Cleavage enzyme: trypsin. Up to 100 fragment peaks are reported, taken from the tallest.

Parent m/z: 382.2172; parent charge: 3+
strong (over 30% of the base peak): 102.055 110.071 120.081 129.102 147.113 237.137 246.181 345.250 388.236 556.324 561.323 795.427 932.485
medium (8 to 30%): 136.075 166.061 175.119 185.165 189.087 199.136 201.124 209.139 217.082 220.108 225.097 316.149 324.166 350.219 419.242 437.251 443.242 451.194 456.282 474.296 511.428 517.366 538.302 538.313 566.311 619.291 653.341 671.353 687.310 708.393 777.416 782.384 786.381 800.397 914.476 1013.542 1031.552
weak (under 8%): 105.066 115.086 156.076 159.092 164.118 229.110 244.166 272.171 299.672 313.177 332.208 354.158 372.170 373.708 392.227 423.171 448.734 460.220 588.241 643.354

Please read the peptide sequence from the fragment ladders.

Given a precursor m/z of 382.2172 and a charge of 3+, the neutral mass equals 1143.630 Da.

Series: y; read from: C-terminus; start: water plus a proton (19.018):
y1 147.113: +128.095 = K
y2 246.181: +99.068 = V
y3 345.250: +99.069 = V
y4 474.296: +129.046 = E
y5 561.323: +87.027 = S
y6 708.393: +147.070 = F
y7 795.427: +87.034 = S
y8 932.485: +137.058 = H
y9 1031.552: +99.067 = V
MH+ - last y ion: 113.09 = L/I

From the N-terminus, the b series, with one proton (1.007) as its origin:
b? 350.219: +349.212 = a gap (residues unknown)
b? 437.251: +87.032 = S
b? 671.353: +234.102 = a gap consistent with A + Y, or F + S, or H + P
b? 800.397: +129.044 = E
Subtracting water and the last b ion from MH+: 326.23 = a gap (residues unknown)

The spectrum matches LVHSFSEVVK, whose calculated mass is 1143.629 Da. Telling L from I takes more than these masses.

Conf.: firm
Assigned peaks: E immonium 102.06 | H immonium 110.07 | F immonium 120.08 | y1-H2O 129.10 | y1 147.11 | a2 185.17 | int. SE-CO 189.09 | int. VH-CO 209.14 | int. SE 217.08 | int. HS 225.10 | int. VH 237.14 | y2 246.18 | int. SEV 316.15 | int. VHS 324.17 | b3-H2O 332.21 | y3 345.25 | b3 350.22 | int. HSF-H2O 354.16 | int. HSF 372.17 | b4-H2O 419.24 | b4 437.25 | y4-H2O 456.28 | y4 474.30 | y5 561.32 | b5-H2O 566.31 | a6 643.35 | b6-H2O 653.34 | b6 671.35 | y6 708.39 | y7-H2O 777.42 | b7-H2O 782.38 | y7 795.43 | b7 800.40 | y8-H2O 914.48 | y8 932.49 | y9-H2O 1013.54 | y9 1031.55